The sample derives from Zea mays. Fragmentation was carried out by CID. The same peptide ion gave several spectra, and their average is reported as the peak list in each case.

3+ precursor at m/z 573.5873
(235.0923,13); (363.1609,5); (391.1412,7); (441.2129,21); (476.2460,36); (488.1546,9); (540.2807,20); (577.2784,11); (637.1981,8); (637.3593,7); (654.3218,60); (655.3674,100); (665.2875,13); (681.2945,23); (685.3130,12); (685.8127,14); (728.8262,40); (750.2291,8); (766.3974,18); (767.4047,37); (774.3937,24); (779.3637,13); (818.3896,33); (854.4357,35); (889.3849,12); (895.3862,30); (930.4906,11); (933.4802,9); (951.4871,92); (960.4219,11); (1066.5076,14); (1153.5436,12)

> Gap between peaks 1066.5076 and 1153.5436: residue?
The difference is 87.0360, which corresponds to serine (S), residue mass 87.0320.

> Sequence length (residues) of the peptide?
15 amino acid residues.

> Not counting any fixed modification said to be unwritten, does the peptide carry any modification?
No modification to report.

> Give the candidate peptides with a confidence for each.
MMSSESDPSLNVEHR, 99%

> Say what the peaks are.
441.21 = y3, 540.28 = y4, 654.32 = y5, 767.40 = y6, 854.44 = y7, 951.49 = y8, 476.25 = y8(2+), 1066.51 = y9, 1153.54 = y10, 577.28 = y10(2+), 685.31 = y12(2+), 728.83 = y13(2+), 933.48 = y8-18, 750.23 = b7-18, 235.09 = a2, 391.14 = int. SSES, 685.81 = y12(2+)+i

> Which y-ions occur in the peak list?
y3, y4, y5, y6, y7, y8, y9, y10, y12 and y13.

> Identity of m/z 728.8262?
The annotation at m/z 728.8262 is y13(2+), which stands for the last 13 residues (SSESDPSLNVEHR), charge 2+.